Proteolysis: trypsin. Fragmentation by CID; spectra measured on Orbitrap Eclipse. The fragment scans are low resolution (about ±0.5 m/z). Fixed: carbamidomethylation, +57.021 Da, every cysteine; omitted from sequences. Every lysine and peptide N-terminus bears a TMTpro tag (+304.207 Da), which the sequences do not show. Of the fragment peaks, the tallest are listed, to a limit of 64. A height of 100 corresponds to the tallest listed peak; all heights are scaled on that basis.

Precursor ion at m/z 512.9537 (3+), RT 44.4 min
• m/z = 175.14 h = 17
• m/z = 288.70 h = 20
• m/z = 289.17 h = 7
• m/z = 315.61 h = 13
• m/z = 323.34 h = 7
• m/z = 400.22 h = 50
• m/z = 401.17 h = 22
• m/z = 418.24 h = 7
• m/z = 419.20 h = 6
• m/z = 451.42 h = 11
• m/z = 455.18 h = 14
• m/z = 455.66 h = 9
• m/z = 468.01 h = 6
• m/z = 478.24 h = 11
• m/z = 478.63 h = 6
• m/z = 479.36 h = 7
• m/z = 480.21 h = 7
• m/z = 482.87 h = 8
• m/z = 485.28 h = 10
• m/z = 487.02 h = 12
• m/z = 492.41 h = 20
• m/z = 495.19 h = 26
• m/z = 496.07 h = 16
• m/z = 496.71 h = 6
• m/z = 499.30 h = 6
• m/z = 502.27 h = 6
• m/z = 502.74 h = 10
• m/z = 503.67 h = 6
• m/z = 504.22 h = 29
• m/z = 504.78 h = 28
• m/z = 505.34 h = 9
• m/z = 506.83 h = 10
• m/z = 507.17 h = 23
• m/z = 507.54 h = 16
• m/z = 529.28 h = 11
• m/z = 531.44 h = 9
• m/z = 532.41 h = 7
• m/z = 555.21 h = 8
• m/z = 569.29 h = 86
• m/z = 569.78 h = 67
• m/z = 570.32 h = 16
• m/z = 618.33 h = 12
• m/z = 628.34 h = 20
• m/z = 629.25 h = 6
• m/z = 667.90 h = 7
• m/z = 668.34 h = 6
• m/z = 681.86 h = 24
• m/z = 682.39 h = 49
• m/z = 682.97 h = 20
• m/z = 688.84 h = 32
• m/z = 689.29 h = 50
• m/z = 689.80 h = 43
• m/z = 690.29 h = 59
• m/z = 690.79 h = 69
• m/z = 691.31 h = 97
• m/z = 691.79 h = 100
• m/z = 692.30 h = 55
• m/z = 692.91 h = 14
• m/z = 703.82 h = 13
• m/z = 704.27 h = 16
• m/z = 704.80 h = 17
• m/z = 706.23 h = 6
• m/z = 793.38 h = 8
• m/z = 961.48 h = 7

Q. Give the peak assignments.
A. y1 (175.14) | b2++ (288.70) | y3 (400.22) | b5++ (455.18) | b6++ (504.78) | prec-H2O+++ (507.17) | y4 (529.28) | b7++ (569.29) | b8++ (618.33) | y5 (628.34) | y5 13C (629.25) | b9++ (681.86) | b4-NH3 (793.38) | y8 (961.48)

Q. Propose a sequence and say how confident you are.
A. RDYAVVEPQR, high, 95%